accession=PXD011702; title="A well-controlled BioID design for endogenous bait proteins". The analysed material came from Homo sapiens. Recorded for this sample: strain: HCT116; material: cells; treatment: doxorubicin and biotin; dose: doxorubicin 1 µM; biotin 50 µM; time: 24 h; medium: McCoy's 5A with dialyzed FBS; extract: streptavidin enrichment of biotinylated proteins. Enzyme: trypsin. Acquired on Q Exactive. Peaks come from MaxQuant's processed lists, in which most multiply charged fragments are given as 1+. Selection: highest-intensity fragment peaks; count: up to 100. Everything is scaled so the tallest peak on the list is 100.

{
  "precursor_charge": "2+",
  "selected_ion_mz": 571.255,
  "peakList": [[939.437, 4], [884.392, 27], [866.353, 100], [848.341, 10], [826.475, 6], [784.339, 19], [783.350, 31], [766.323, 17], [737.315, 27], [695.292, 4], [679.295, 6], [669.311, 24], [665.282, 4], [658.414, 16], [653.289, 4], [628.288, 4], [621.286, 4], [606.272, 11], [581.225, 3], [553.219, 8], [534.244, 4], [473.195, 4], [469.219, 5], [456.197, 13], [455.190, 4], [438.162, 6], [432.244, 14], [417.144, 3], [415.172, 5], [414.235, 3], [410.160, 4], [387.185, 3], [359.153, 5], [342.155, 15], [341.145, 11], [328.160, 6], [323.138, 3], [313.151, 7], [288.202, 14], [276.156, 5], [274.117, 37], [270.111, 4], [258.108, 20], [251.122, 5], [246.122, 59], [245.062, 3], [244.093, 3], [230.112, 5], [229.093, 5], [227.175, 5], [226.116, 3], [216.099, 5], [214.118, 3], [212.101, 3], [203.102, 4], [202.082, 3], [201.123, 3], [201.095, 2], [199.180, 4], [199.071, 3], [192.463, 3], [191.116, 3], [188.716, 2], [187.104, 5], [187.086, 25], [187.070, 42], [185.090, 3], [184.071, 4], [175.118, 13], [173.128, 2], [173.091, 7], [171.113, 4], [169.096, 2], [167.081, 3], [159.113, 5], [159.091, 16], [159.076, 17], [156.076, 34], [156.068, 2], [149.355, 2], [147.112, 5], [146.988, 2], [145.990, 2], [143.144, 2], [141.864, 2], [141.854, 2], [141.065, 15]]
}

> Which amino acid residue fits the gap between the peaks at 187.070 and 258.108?
The gap comes to 71.038. The residue that fits is alanine (A), residue mass 71.037.

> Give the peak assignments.
y1 at 156.076 | a2 at 159.076 | Imm-W at 159.091 | b2 at 187.070 | a3 at 230.112 | b3 at 258.108 | int NVN at 328.160 | b4-H2O at 341.145 | y2 at 342.155 | b4 at 359.153 | int NNW at 415.172 | b5-H2O at 455.190 | y3 at 456.197 | y8-H2O++ at 469.219 | b5 at 473.195 | y4-NH3 at 553.219 | y5 at 669.311 | y6-NH3 at 766.323 | y6 at 783.350 | y7 at 884.392

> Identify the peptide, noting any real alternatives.
ADATNVNNWH, 0.99

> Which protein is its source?
Activator of 90 kDa heat shock protein ATPase homolog 1 (AHSA1, O95433), residues 17 to 26.